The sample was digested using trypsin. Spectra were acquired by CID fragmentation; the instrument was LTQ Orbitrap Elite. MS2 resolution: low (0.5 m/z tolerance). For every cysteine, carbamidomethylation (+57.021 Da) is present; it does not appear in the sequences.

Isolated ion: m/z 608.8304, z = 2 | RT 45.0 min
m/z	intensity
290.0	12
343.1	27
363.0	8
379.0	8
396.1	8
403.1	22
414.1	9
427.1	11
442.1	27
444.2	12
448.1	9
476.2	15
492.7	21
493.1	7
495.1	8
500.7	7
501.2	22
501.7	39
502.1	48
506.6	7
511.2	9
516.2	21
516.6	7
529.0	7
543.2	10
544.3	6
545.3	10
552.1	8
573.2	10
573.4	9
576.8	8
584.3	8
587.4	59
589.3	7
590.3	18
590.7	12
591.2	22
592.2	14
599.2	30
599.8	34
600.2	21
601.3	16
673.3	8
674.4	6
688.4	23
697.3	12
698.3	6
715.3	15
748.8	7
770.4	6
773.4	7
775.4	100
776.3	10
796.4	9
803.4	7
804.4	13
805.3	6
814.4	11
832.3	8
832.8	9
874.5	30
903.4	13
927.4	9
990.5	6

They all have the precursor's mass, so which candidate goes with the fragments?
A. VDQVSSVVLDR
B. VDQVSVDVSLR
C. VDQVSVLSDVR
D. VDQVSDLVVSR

A = VDQVSSVVLDR. Tally of matched b and y ions: 14 for A, 8 for B, 9 for C and 8 for D.

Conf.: very high
Labelled peaks: {"y2": 290.0, "y3": 403.1, "y4": 502.1, "y5": 601.3, "y6": 688.4, "y7": 775.4, "y8": 874.5, "y9++": 501.7, "b3": 343.1, "b4": 442.1, "b5": 529.0, "b7": 715.3, "b8": 814.4, "b9": 927.4, "y5-NH3": 584.3, "b5-H2O": 511.2, "b6-NH3": 599.2, "b7-H2O": 697.3, "b8-H2O": 796.4, "a4": 414.1, "precursor-H2O++": 599.8, "y7 isotope": 776.3}